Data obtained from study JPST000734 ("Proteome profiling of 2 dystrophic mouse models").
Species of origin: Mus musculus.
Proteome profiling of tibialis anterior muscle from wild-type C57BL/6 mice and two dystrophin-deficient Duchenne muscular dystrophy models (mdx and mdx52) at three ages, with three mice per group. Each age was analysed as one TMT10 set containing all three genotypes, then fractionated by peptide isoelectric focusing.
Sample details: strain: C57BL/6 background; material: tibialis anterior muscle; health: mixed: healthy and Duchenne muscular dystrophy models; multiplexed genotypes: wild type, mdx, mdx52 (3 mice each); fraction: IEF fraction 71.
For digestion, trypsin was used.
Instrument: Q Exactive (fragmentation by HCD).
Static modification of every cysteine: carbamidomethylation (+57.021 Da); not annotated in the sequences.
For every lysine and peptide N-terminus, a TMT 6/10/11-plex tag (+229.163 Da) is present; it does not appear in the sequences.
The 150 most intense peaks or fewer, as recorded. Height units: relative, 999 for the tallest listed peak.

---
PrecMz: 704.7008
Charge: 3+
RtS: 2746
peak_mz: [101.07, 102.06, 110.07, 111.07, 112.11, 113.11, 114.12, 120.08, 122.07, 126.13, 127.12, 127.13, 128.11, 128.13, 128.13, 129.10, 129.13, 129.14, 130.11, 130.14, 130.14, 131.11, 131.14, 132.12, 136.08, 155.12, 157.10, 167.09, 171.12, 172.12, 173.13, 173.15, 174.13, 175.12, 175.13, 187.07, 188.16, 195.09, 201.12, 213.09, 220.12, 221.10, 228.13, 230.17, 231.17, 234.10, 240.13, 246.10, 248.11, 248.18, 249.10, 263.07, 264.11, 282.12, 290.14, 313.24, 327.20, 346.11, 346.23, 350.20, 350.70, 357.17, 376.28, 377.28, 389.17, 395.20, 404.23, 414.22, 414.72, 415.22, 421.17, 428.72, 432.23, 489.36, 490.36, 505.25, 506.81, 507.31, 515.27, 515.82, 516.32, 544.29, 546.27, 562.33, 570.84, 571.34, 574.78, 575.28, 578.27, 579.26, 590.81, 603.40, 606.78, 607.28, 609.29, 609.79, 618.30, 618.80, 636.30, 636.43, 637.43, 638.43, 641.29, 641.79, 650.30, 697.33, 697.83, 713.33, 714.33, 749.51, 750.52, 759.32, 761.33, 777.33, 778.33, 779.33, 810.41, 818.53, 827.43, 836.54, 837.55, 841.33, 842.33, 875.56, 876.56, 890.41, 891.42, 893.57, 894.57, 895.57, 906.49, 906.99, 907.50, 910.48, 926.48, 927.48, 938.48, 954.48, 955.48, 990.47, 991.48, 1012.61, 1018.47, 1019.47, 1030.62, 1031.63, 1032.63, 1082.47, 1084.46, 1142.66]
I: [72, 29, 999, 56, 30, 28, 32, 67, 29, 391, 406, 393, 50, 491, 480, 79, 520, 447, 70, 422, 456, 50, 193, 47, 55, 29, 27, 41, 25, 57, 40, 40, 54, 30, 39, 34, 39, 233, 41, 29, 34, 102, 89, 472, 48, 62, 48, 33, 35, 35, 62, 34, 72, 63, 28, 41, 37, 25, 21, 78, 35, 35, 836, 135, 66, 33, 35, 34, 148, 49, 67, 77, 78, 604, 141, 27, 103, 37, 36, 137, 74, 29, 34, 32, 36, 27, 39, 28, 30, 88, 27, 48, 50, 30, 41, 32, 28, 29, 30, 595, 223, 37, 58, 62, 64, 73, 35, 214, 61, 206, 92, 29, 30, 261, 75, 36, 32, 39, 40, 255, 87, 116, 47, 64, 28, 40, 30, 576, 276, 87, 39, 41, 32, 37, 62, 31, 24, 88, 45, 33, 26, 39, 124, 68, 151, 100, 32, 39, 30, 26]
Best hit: GEM(diox)M(ox)DLQHGSLFLK
Estimated confidence: strong, 90%
Also possible: -
Mods: dioxidation on M3 and oxidation on M4
Molecular formula: C86[13C]8H152N20[15N]2O28S2
Monoisotopic mass: 2111.0797 Da
Precursor error: +0.4 ppm
Bond coverage: 9 of 13
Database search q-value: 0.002
Protein's organism: Mus musculus
Measured neutral mass: 2111.081 Da
Matched peaks: 101.07 [imm(Q)], 102.06 [imm(E)], 110.07 [imm(H)], 111.07 [imm(H) 13C], 120.08 [imm(F)], 126.13 [reporter ion], 127.12 [reporter ion], 127.13 [reporter ion], 128.13 [reporter ion], 128.13 [reporter ion], 129.13 [reporter ion], 129.14 [reporter ion], 130.14 [reporter ion], 130.14 [reporter ion], 131.14 [reporter ion], 167.09 [int HG-CO], 173.13 [int SL-CO], 195.09 [int HG], 201.12 [int SL], 230.17 [intact tag], 231.17 [intact tag 13C], 263.07 [int M(ox)D], 264.11 [int HGS-H2O], 282.12 [int HGS], 376.28 [y1], 377.28 [y1 13C], 395.20 [int HGSL], 489.36 [y2], 490.36 [y2 13C], 506.81 [y7-H2O++], 507.31 [y7-H2O++ 13C], 515.82 [y7++], 516.32 [y7++ 13C], 570.84 [y8-H2O++], 571.34 [y8-H2O++ 13C], 579.26 [b3], 636.43 [y3], 637.43 [y3 13C], 638.43 [y3 13C2], 749.51 [y4], 750.52 [y4 13C], 777.33 [b5-CH4SO], 778.33 [b5-CH4SO 13C], 779.33 [b5-CH4SO 13C2], 818.53 [y5-H2O], 836.54 [y5], 837.55 [y5 13C], 841.33 [b5], 842.33 [b5 13C], 875.56 [y6-H2O], 890.41 [b6-CH4SO], 891.42 [b6-CH4SO 13C], 893.57 [y6], 894.57 [y6 13C], 895.57 [y6 13C2], 1012.61 [y7-H2O], 1018.47 [b7-CH4SO], 1019.47 [b7-CH4SO 13C], 1030.62 [y7], 1031.63 [y7 13C], 1032.63 [y7 13C2], 1082.47 [b7]